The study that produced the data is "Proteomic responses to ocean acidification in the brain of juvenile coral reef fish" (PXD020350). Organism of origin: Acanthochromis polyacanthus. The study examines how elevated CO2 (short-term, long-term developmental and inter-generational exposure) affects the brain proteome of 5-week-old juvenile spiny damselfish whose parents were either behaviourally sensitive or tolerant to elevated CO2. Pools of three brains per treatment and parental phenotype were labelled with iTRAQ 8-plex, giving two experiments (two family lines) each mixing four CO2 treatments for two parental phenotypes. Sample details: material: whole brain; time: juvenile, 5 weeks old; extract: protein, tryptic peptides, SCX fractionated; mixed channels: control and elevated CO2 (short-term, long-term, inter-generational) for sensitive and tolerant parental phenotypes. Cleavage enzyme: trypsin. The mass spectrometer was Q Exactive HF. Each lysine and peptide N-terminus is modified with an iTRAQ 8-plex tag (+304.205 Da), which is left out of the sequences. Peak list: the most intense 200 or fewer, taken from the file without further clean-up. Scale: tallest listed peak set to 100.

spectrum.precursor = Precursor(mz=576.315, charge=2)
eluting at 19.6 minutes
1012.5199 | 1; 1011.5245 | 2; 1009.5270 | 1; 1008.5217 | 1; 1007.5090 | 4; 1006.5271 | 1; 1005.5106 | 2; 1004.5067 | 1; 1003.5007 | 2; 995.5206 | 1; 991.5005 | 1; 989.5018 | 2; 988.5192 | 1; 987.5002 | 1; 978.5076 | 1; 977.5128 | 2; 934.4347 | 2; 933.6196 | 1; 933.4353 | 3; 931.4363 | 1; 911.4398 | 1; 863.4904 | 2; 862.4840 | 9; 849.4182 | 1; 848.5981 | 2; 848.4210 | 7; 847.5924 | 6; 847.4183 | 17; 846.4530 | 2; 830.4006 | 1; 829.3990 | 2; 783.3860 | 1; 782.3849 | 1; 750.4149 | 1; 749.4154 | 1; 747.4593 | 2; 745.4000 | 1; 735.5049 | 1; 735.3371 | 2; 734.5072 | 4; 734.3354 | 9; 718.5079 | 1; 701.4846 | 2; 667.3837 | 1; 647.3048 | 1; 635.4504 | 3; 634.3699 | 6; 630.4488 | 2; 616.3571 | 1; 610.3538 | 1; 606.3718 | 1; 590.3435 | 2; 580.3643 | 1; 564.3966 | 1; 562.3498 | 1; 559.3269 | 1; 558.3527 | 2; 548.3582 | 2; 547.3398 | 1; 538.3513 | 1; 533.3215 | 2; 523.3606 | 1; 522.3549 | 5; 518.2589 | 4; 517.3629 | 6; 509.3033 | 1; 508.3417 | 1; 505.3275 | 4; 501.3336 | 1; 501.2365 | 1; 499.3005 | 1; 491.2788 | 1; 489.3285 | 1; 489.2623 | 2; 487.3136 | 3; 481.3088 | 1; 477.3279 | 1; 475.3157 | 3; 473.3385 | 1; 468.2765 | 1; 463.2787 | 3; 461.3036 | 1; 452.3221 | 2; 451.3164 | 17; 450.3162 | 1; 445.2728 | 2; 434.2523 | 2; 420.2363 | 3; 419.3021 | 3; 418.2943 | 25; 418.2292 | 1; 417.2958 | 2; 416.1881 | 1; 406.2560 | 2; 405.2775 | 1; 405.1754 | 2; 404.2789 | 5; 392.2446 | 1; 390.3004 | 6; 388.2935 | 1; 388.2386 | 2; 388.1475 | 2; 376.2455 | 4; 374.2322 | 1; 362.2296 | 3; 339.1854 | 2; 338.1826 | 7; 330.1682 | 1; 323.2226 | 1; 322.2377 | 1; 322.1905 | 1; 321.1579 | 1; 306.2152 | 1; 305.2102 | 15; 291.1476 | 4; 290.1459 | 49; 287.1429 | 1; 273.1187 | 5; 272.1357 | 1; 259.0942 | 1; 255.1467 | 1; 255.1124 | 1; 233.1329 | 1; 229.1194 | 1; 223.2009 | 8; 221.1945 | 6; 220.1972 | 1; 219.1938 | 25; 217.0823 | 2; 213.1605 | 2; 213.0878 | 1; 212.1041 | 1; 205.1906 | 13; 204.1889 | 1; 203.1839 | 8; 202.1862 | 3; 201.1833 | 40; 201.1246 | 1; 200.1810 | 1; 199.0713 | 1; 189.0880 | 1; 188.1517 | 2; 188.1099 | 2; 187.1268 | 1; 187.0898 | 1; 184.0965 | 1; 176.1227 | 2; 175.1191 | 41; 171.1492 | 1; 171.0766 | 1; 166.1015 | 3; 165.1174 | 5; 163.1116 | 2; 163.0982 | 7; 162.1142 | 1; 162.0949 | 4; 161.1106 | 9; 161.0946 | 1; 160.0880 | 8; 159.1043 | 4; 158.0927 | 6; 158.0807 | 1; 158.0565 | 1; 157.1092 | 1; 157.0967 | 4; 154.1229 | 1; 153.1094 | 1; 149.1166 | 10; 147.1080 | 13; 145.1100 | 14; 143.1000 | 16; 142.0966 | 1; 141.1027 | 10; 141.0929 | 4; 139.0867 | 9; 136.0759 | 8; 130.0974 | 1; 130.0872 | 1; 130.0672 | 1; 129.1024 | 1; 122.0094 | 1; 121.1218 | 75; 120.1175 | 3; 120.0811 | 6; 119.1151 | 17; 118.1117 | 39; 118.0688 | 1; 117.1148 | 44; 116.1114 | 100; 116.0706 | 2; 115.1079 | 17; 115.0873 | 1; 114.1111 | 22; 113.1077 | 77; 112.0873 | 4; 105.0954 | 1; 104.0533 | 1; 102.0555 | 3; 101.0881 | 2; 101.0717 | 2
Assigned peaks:
* 175.1191 = y1+ +R
* 290.1459 = y2+ +D
* 405.1754 = y3+ +D
* 518.2589 = y4+ +L
* 647.3048 = y5+ +E
* 734.3354 = y6+ +S
* 418.2943 = b1+ +L
* 505.3275 = b2+ +S
* 634.3699 = b3+ +E
* 747.4593 = b4+ +L
* 862.4840 = b5+ +D
* 977.5128 = b6+ +D
* 157.1092 = y1-H2O+
* 158.0927 = y1-NH3+
* 272.1357 = y2-H2O+
* 273.1187 = y2-NH3+
* 388.1475 = y3-NH3+
* 501.2365 = y4-NH3+
* 487.3136 = b2-H2O+
* 616.3571 = b3-H2O+
* 390.3004 = a1+
* 477.3279 = a2+
* 606.3718 = a3+
* 330.1682 = int(SEL)
* 102.0555 = imm E
* 112.0873 = imm R-NH3
* 113.1077 = tag reporter
* 114.1111 = tag reporter
* 115.1079 = tag reporter
* 116.1114 = tag reporter
* 117.1148 = tag reporter
* 118.1117 = tag reporter
* 119.1151 = tag reporter
* 120.1175 = tag reporter
* 121.1218 = tag reporter
* 176.1227 = y1+ iso1
* 291.1476 = y2+ iso1
* 735.3371 = y6+ iso1
* 863.4904 = b5+ iso1
* 978.5076 = b6+ iso1
Peptide matches:
1. LSELDDR: 99%
PTMs: only the fixed ones
Calculated monoisotopic mass: 1150.6137 Da
Matched intensity: 55%
Bond coverage: 6 of 6
Measured neutral mass: 1150.615 Da
Order not fixed by the main ion series: none